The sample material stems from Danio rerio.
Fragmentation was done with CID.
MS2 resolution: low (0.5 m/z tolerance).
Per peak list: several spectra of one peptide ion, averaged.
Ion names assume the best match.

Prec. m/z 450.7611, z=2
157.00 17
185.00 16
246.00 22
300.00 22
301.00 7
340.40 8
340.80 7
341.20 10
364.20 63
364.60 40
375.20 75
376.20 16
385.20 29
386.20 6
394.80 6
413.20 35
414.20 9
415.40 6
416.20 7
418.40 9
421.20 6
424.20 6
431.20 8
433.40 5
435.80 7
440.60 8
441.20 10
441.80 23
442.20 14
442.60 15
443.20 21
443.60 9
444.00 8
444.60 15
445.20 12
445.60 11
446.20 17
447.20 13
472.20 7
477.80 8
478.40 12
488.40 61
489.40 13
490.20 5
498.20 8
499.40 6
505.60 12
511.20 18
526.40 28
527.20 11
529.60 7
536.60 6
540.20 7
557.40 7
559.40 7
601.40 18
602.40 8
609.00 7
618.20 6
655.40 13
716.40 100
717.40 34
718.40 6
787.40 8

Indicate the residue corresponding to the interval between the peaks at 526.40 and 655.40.
The two peaks differ by 129.00; this matches glutamate (E), residue mass 129.04.

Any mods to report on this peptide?
No.

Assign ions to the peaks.
246.00 [y2] | 375.20 [y3] | 488.40 [y4] | 601.40 [y5] | 716.40 [y6] | 787.40 [y7] | 185.00 [b2] | 300.00 [b3] | 413.20 [b4] | 526.40 [b5] | 655.40 [b6] | 157.00 [a2 or y1-H2O] | 441.80 [parent-H2O 2+] | 376.20 [y3 M+1] | 414.20 [b4 M+1] | 489.40 [y4 M+1] | 602.40 [y5 M+1] | 717.40 [y6 M+1]

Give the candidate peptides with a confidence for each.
{"LADLIEAR": 0.99}